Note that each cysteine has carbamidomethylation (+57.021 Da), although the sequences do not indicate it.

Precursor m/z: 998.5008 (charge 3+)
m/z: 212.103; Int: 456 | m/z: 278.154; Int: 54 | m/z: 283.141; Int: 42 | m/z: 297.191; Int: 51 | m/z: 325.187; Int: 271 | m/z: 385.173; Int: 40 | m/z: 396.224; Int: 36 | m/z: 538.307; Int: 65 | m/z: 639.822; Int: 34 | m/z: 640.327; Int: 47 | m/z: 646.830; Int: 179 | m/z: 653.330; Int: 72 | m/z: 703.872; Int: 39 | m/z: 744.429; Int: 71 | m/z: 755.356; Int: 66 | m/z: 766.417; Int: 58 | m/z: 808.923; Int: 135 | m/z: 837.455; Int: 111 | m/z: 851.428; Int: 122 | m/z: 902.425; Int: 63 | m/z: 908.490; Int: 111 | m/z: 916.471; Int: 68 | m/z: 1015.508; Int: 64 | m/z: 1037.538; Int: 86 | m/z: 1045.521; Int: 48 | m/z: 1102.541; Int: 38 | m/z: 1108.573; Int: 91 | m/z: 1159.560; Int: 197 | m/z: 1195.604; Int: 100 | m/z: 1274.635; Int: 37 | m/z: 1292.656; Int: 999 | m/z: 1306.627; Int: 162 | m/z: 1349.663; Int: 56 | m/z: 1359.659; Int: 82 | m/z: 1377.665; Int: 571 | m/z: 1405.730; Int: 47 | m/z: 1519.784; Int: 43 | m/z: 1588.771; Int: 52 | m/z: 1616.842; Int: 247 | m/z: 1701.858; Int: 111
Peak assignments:
m/z 278.154: y2 +MK
m/z 538.307: y4 +FI
m/z 653.330: y5 +D
m/z 766.417: y6 +L
m/z 837.455: y7 +A
m/z 908.490: y8 +A
m/z 1037.538: y9 +E
m/z 1108.573: y10 +A
m/z 1195.604: y11 +S
m/z 1292.656: y12 +P
m/z 646.830: y12^2
m/z 1405.730: y13 +L
m/z 1519.784: y14 +N
m/z 1616.842: y15 +P
m/z 808.923: y15^2
m/z 744.429: b8
m/z 916.471: b10 +GD
m/z 1045.521: b11 +E
m/z 1102.541: b12 +G
m/z 1159.560: b13 +G
m/z 1306.627: b14 +F
m/z 1377.665: b15 +A
m/z 1588.771: b17 +PN
m/z 1701.858: b18 +L
m/z 851.428: b18^2
m/z 1274.635: y12-18
m/z 1359.659: b15-18
m/z 1349.663: b28-18^2
m/z 212.103: int PN
m/z 283.141: int APN
m/z 325.187: int PNL
m/z 385.173: int PSAE
m/z 396.224: int APNL
Candidates, best first: {"KAGLSTSVGDEGGFAPNLPSAEAALDFIMK": "99%"}
Chemical formula: C132H209N33O44S | Calculated mass: 2992.4852 Da | Precursor mass error: -1.5 ppm | Share of listed intensity explained: 93% | Backbone bonds with an ion: 19 of 29 | Neutral mass: 2992.481 Da

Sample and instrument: Sample from Methylocystis hydrogenophila. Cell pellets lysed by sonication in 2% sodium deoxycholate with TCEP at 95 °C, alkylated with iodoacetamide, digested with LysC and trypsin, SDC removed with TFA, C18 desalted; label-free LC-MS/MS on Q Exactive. Recorded for this sample: strain: SC2; material: cells. The protease used was trypsin. Mass spectrometer used: Q Exactive.